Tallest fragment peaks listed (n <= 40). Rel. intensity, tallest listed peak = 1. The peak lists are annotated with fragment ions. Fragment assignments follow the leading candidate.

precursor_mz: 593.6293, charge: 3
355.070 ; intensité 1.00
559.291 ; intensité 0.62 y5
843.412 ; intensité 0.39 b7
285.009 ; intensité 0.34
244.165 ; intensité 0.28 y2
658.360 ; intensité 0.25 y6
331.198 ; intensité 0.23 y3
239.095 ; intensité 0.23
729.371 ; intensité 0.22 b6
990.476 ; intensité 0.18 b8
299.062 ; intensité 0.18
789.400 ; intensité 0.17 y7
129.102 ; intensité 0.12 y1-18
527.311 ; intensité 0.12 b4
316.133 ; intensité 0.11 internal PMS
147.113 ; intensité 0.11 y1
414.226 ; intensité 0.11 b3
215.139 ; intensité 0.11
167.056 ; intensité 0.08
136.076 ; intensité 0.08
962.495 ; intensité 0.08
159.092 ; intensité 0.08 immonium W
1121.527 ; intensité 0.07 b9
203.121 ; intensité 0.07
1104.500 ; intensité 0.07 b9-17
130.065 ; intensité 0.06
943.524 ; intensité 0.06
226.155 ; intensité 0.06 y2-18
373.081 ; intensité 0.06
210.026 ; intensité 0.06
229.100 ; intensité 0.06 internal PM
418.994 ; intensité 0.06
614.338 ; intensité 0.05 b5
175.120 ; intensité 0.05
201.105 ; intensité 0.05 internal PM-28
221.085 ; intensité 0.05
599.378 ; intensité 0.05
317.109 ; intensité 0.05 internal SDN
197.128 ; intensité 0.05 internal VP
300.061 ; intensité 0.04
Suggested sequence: RWALSDNFMVPMSPK
P(correct): 99%
Other possibilities: n/a
Modified residues: none
Elemental formula: C80H123N21O21S2
Monoisotopic mass: 1777.8644 Da
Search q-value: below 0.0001
Organism: Leishmania tarentolae
Neutral mass: 1777.866 Da
Residues the ladder does not order: R1-A3, P11-M12

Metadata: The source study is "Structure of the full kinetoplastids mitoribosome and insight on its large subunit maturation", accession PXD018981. Species listed for the study: Leishmania tarentolae and Trypanosoma cruzi cruzi. The digesting enzyme was trypsin. Acquisition: HCD on Q Exactive.